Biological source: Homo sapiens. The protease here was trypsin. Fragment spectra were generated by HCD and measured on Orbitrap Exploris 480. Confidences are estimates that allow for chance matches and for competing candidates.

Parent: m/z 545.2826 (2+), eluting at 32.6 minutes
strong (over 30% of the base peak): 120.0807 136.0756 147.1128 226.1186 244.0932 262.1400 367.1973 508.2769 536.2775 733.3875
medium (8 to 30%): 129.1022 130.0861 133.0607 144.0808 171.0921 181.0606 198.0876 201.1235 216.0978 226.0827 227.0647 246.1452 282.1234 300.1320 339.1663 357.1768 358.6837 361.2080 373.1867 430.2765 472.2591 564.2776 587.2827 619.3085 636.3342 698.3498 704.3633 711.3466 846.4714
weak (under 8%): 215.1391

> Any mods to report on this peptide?
No, nothing to report.

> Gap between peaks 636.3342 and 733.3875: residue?
Here the gap is 97.0533, a match for proline (P) with its residue mass of 97.0528.

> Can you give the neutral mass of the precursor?
1088.551 Da = 2 × (m/z − 1.00728).

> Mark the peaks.
y6 = 733.39, y6++ = 367.20, internal PQ = 226.12, y2 = 262.14, b2 = 244.09, imm(F) = 120.08, parent-H2O++ = 536.28, y4 = 508.28, y1 = 147.11, internal PQF = 373.19, b2-H2O = 226.08, y1-H2O = 129.10, y1-NH3 = 130.09, internal PQFVD = 587.28, y7 = 846.47, b5-H2O = 564.28, y3 = 361.21, b3 = 357.18, b3-H2O = 339.17, internal PQFV = 472.26, b2-NH3 = 227.06, y5 = 636.33, b6-H2O = 711.35, y5-NH3 = 619.31, a2 = 216.10, y6-NH3++ = 358.68

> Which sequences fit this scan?
QDLPQFVDK (confidence 0.99)

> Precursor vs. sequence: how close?
With a calculated m/z of 545.2824, the error comes to +0.4 ppm.

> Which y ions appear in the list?
y1, y2, y3, y4, y5, y6 and y7.

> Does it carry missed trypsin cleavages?
It has none.

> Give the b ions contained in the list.
b2 and b3.